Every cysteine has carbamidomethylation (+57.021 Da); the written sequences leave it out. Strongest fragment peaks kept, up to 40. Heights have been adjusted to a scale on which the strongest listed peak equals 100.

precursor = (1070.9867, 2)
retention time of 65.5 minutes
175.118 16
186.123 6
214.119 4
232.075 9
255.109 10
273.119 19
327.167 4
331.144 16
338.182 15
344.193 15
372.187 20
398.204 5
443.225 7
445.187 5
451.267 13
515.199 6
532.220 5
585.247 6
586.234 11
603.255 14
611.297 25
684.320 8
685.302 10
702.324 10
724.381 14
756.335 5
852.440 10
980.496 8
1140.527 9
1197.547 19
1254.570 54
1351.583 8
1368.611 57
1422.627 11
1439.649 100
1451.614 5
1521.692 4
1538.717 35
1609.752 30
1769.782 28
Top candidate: GTNVCAVANGGCQQLCLYR
Match confidence: 99%
PTMs: only the fixed ones
Molecular formula: C86H141N29O29S3
Bonds covered: 16 of 18
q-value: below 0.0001
Protein: Prolow-density lipoprotein receptor-related protein 1 (LRP1, Q07954)
Residues whose order the peaks leave open: G1-N3
Marked peaks:
y12: 1439.649
y11: 1368.611
y10: 1254.570
y13: 1538.717
y14: 1609.752
y15: 1769.782
y4: 611.297
b4: 372.187
y9: 1197.547
b3: 273.119
y1: 175.118
int(VCA): 331.144
y2: 338.182
a4: 344.193
b6: 603.255
y5: 724.381
y3: 451.267
y12-NH3: 1422.627
b6-NH3: 586.234
y6: 852.440
b7: 702.324
b3-H2O: 255.109
b7-NH3: 685.302
y8: 1140.527
int(CA): 232.075
y7: 980.496
y11-NH3: 1351.583
b6-H2O: 585.247
int(NV-CO): 186.123
int(NVCA): 445.187
b5: 532.220
b8-NH3: 756.335
int(NV): 214.119
y13-NH3: 1521.692

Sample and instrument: Organism(s): Homo sapiens. Recorded for this sample: material: retinal pigment epithelium, organelle-enriched fraction; clinical group: early AMD (Minnesota Grading System stage 2). Cleavage enzyme: trypsin. Data acquired on Orbitrap Fusion Lumos.